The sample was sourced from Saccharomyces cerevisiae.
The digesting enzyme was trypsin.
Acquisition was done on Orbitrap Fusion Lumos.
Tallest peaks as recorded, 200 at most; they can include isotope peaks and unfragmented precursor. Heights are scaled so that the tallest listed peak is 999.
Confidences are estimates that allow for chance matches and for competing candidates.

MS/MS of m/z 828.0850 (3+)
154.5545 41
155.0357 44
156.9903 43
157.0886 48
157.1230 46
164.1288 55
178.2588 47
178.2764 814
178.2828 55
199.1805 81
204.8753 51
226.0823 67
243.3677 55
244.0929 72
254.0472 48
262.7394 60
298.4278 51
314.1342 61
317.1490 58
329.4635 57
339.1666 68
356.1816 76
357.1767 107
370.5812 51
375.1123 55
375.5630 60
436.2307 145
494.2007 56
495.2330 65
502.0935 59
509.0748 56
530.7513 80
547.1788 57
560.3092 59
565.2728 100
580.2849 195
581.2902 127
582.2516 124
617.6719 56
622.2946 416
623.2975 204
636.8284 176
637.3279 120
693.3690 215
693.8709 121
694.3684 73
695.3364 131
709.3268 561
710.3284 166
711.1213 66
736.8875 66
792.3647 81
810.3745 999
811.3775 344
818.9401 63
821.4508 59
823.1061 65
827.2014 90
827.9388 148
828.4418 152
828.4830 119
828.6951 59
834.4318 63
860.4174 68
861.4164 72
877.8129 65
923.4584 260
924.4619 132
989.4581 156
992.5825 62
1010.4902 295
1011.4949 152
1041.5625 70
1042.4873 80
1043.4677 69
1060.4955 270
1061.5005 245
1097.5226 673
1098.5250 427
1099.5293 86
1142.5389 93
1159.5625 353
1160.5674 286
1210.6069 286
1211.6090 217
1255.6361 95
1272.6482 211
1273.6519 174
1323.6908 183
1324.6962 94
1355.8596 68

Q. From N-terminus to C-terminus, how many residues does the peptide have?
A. A total of 22 residues.

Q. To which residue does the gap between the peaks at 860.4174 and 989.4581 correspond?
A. Observed difference: 129.0407. Matching residue: glutamate (E). Residue mass: 129.0426.

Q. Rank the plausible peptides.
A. ENLNELFEAVLISSLTSGEFNR - very strong, 99%

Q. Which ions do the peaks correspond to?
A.
m/z 436.2307: y3
m/z 565.2728: y4
m/z 622.2946: y5
m/z 709.3268: y6
m/z 810.3745: y7
m/z 923.4584: y8
m/z 1010.4902: y9
m/z 1097.5226: y10
m/z 1210.6069: y11
m/z 1323.6908: y12
m/z 244.0929: b2
m/z 357.1767: b3
m/z 860.4174: b7
m/z 989.4581: b8
m/z 1060.4955: b9
m/z 1159.5625: b10
m/z 1272.6482: b11
m/z 792.3647: y7-H2O
m/z 226.0823: b2-H2O
m/z 339.1666: b3-H2O
m/z 582.2516: b5-H2O
m/z 695.3364: b6-H2O
m/z 1042.4873: b9-H2O
m/z 1043.4677: b9-NH3
m/z 1142.5389: b10-NH3
m/z 623.2975: y5 iso1
m/z 710.3284: y6 iso1
m/z 811.3775: y7 iso1
m/z 861.4164: b7 iso1
m/z 924.4619: y8 iso1
m/z 1011.4949: y9 iso1
m/z 1061.5005: b9 iso1
m/z 1098.5250: y10 iso1
m/z 1099.5293: y10 iso2
m/z 1160.5674: b10 iso1
m/z 1211.6090: y11 iso1
m/z 1273.6519: b11 iso1
m/z 1324.6962: y12 iso1

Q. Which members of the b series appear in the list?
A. b2, b3, b7, b8, b9, b10 and b11.

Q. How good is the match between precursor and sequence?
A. Calc. m/z 828.0869, error -2.2 ppm.

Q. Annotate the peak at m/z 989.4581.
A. The ion at m/z 989.4581 is b8, corresponding to the first 8 residues (ENLNELFE), charge 1+.